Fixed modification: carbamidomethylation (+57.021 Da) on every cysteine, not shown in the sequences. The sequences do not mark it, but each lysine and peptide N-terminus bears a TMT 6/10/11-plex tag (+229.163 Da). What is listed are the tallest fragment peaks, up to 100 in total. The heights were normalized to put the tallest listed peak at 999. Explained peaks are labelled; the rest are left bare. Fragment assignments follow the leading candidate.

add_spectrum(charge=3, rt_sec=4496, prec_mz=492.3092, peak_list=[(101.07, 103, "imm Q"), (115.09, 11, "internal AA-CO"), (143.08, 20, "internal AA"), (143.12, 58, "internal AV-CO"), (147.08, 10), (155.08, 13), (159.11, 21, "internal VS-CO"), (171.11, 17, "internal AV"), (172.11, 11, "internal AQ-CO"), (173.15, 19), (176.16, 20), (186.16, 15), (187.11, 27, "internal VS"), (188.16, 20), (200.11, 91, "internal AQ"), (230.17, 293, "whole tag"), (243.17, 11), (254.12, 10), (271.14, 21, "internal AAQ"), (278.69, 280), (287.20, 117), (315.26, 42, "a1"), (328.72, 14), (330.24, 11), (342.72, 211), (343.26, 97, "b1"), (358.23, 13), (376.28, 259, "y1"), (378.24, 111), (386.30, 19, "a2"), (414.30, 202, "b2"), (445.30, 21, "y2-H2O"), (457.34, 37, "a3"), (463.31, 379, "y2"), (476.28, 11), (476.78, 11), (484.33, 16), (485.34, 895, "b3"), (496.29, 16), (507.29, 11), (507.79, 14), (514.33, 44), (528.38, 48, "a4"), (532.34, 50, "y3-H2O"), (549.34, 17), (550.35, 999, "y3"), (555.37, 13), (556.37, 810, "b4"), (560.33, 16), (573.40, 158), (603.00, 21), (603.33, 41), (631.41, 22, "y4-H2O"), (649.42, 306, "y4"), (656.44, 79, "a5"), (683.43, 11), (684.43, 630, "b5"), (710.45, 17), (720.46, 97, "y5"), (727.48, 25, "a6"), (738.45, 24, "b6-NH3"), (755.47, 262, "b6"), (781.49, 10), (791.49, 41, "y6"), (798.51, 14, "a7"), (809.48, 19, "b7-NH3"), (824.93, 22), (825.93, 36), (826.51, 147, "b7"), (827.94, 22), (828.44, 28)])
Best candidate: LAAAQAAVSSK
Confidence in the match: 0.99
PTMs: only the fixed ones; Precursor error: +9.3 ppm; Explained intensity: 81%; Backbone bonds with an ion: 10 of 10; Protein: Pyruvate, phosphate dikinase (Dhaf_4251, B8FUI7); Position in protein: 870-880; Measured neutral mass: 1473.906 Da; Peptide ends: one end was not made by the enzyme; Residues whose order the peaks leave open: none

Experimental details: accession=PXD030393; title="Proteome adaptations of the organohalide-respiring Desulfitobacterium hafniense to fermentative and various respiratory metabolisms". Organism: Desulfitobacterium hafniense DCB-2. The protease used was trypsin. Measured on Orbitrap Fusion Lumos (HCD).